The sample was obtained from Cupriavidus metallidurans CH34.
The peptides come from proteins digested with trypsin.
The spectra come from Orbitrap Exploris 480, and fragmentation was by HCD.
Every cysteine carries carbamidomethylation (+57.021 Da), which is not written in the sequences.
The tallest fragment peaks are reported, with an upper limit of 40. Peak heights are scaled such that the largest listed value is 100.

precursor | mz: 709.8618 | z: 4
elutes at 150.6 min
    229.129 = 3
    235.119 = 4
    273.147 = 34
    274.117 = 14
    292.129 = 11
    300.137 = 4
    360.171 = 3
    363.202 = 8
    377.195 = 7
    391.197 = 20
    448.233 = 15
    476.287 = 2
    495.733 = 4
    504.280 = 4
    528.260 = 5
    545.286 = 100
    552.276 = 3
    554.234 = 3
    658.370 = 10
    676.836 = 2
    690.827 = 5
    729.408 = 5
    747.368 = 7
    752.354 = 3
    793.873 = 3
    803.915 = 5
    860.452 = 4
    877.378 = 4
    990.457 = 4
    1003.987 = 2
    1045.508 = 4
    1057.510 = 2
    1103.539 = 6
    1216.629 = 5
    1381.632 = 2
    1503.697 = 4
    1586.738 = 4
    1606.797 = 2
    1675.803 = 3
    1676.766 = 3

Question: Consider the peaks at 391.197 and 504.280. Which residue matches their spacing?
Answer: The match is leucine or isoleucine (L/I): gap 113.083, residue mass 113.084.

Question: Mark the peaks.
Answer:
- y2-NH3, 229.129
- PH internal, 235.119
- y5^2, 273.147
- b3-H2O, 274.117
- b3, 292.129
- PAM internal, 300.137
- y3-NH3, 360.171
- a4, 363.202
- y3, 377.195
- b4, 391.197
- y4, 448.233
- a5, 476.287
- b5, 504.280
- y5-NH3, 528.260
- y5, 545.286
- PHGFD internal, 554.234
- y6, 658.370
- b12^2, 690.827
- y7, 729.408
- b13^2, 747.368
- b14^2, 803.915
- b15^2, 860.452
- b18^2, 1003.987
- b19-H2O^2, 1045.508
- b10, 1057.510

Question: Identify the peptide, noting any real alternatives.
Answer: GSFVIPHGFDWHLLIGDDTALPAMAR
Confidence: 99%

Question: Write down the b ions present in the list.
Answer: b3, b4, b5, b10, b12, b13, b14, b15 and b18.

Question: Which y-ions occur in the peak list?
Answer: y3, y4, y5, y6 and y7.

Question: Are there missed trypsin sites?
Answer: No missed cleavages.

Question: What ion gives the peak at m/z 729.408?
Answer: What appears at m/z 729.408 is y7, namely the last 7 residues (ALPAMAR), charge 1+.